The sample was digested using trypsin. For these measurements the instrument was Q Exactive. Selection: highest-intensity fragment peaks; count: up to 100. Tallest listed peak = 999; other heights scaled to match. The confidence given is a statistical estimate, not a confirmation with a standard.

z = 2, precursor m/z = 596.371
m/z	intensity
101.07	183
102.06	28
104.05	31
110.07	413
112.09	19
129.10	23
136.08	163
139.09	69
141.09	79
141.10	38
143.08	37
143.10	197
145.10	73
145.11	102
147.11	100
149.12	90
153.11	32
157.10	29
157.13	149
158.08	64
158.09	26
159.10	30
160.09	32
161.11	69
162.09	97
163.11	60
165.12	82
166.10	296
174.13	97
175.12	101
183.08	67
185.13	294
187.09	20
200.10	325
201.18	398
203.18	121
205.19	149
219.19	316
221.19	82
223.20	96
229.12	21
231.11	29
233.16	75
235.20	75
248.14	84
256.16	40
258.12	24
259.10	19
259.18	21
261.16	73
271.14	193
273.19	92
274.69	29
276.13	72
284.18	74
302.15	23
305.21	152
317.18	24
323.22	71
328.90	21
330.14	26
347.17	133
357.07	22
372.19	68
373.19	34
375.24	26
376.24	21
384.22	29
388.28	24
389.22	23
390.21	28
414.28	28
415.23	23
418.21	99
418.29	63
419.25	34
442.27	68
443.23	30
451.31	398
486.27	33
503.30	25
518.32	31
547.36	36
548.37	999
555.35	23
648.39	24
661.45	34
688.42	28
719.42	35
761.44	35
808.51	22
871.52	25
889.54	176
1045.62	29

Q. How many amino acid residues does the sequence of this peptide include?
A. Number of residues: 8.

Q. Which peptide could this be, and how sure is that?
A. LAAQFIPK[iTRAQ8plex] (99%)

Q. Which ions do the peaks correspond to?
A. 451.31 y1 +K[iTRAQ8plex] | 548.37 y2 +P | 661.45 y3 +I | 808.51 y4 +F | 185.13 b2 +LA | 256.16 b3 +A | 384.22 b4 +Q | 157.13 a2 | 271.14 internal AAQ | 347.17 internal AQF | 389.22 internal QFI | 418.21 internal AAQF | 486.27 internal QFIP | 101.07 immonium Q | 305.21 tag ion

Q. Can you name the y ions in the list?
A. y1, y2, y3 and y4.

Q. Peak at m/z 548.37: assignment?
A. The ion y2 gives the peak at m/z 548.37; it corresponds to the last 2 residues (PK), charge 1+.